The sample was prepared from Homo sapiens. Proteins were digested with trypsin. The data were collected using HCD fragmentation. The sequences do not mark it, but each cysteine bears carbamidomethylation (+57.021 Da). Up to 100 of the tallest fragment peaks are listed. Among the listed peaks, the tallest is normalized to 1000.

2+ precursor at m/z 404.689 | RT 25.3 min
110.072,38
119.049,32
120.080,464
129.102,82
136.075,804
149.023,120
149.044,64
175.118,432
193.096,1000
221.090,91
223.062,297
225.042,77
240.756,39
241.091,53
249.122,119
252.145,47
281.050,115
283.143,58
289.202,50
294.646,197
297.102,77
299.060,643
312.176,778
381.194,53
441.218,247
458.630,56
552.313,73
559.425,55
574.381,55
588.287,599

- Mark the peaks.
  H immonium 110.072
F immonium 120.080
Y immonium 136.075
y1 175.118
a2 193.096
b2 221.090
y4 2+ 294.646
y2 312.176
y3 441.218
y4 588.287

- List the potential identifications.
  {"GYFEHR": "strong, 90%"}

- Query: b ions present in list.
  b2.